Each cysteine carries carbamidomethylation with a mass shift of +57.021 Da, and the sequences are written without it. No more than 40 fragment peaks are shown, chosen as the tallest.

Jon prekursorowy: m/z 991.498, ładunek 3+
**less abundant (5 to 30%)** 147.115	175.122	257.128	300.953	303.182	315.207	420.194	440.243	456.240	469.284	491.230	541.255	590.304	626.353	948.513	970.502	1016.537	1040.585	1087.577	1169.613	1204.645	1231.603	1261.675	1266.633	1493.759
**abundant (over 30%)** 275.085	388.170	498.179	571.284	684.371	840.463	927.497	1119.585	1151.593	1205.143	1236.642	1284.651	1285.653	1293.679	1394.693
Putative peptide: FSNAINHYNAVSEAGIDEISGVLMHQR
Confidence in the match: probable
Calculated mass: 2971.4247 Da
Share of listed intensity explained: 31%
Protein: Uncharacterized protein (CNY62_09895, A0A1D2KBA2)
Residues: 150-176
Species: Brochothrix thermosphacta
Observed mass: 2971.472 Da
Peak annotations: y1 = 175.122, y2 = 303.182, y3 = 440.243, y4 = 571.284, y5 = 684.371, y7 = 840.463, y8 = 927.497, y9 = 1040.585, y11 = 1284.651, b4 = 420.194, b11 = 1231.603, y11-H2O = 1266.633, y11+i = 1285.653

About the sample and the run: Conditions of this sample: material: bacterial cells; medium: meat simulation medium; time: exponential growth phase. Proteins were digested with trypsin. Spectra were recorded on Q Exactive HF-X using HCD fragmentation.